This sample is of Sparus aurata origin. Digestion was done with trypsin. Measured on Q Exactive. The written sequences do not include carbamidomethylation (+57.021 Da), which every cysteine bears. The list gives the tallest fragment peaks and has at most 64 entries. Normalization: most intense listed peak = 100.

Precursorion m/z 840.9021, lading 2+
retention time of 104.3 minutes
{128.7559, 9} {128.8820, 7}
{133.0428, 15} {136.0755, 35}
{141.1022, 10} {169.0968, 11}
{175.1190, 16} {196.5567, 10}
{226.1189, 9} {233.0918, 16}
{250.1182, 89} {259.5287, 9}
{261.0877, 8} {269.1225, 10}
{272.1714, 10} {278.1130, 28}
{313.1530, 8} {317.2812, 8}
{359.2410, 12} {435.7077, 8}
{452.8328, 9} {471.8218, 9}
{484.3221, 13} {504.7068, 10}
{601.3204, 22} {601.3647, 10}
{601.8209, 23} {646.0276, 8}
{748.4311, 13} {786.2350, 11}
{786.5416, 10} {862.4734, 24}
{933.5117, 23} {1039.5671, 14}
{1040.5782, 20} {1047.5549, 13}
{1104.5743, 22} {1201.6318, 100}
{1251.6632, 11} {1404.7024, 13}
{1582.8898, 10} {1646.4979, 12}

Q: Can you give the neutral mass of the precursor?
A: Result 1679.790 Da; calc: (m/z − 1.00728) × 2.

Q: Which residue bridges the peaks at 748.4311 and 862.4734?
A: Subtraction gives 114.0423, which matches the residue mass of asparagine (N) (114.0429).

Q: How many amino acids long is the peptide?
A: 15 residues in total.

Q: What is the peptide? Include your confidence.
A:
1. NYSDPGNANFLEAIR 99%

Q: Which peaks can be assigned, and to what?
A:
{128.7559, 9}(?) {128.8820, 7}(?)
{133.0428, 15}(?) {136.0755, 35}(imm. Y)
{141.1022, 10}(?) {169.0968, 11}(?)
{175.1190, 16}(y1+) {196.5567, 10}(?)
{226.1189, 9}(?) {233.0918, 16}(?)
{250.1182, 89}(a2+) {259.5287, 9}(?)
{261.0877, 8}(b2-NH3+) {269.1225, 10}(int PGN)
{272.1714, 10}(?) {278.1130, 28}(b2+)
{313.1530, 8}(?) {317.2812, 8}(?)
{359.2410, 12}(y3+) {435.7077, 8}(?)
{452.8328, 9}(?) {471.8218, 9}(?)
{484.3221, 13}(?) {504.7068, 10}(?)
{601.3204, 22}(y11++) {601.3647, 10}(y5+)
{601.8209, 23}(y11++ M+1) {646.0276, 8}(?)
{748.4311, 13}(y6+) {786.2350, 11}(?)
{786.5416, 10}(?) {862.4734, 24}(y7+)
{933.5117, 23}(y8+) {1039.5671, 14}(?)
{1040.5782, 20}(?) {1047.5549, 13}(y9+)
{1104.5743, 22}(y10+) {1201.6318, 100}(y11+)
{1251.6632, 11}(?) {1404.7024, 13}(?)
{1582.8898, 10}(?) {1646.4979, 12}(?)

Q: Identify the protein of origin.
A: NSFL1 cofactor p47 (NSFL1C, A0A671WXW5), residues 202 to 216.

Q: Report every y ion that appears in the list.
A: y1, y3, y5, y6, y7, y8, y9, y10 and y11.

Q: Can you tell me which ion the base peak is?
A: It is y11+ at m/z 1201.6318: the last 11 residues (PGNANFLEAIR), charge 1+.